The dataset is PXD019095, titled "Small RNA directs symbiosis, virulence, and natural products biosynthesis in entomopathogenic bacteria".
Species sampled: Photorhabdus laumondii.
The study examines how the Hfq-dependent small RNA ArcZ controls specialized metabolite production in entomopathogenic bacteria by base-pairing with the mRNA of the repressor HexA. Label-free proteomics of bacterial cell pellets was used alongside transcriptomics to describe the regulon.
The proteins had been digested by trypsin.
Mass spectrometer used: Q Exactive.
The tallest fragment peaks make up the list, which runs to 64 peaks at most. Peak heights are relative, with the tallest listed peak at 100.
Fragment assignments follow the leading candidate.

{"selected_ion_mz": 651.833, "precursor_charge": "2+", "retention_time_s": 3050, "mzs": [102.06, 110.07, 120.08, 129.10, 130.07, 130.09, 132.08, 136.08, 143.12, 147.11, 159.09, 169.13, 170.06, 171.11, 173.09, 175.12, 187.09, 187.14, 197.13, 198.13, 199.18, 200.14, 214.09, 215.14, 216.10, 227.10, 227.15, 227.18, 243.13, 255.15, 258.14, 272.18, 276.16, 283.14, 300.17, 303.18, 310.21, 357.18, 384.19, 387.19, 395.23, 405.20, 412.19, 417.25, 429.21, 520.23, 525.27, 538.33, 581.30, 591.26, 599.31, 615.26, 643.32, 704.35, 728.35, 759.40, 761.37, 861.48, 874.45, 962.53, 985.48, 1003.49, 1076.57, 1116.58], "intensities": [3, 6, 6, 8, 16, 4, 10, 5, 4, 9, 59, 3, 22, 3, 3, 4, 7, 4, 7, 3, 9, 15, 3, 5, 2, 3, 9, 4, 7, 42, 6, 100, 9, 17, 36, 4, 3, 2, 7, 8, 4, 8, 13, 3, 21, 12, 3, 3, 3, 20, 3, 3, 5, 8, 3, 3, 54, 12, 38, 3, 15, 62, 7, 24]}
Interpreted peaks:
y1 +K	147.11
y2 +E	276.16
y3 +E	405.20
y4 +D	520.23
y5 +A	591.26
y6 +L	704.35
y7 +G	761.37
y8 +L	874.45
y9 +E	1003.49
y10 +L	1116.58
b2 +WL	300.17
b3 +E	429.21
y1-H2O	129.10
y1-NH3	130.09
y2-H2O	258.14
y3-H2O	387.19
y9-H2O	985.48
a2	272.18
precursor-NH3++	643.32
internal LG-CO	143.12
internal LG	171.11
internal LE-CO	215.14
internal LE	243.13
internal GLAD	357.18
immonium E	102.06
immonium W	159.09
Plausible peptides:
* WLELGLADEEK 99%
Chemical formula: C59H91N13O20
Theoretical neutral mass: 1301.6503 Da
Matched intensity: 66%
Bonds covered: 10 of 10
Source protein: DNA-directed RNA polymerase subunit beta (rpoB, Q7N9A4)
Residues: 997-1007
Organism: Photorhabdus laumondii
Measured neutral mass: 1301.651 Da
Order not fixed by the main ion series: none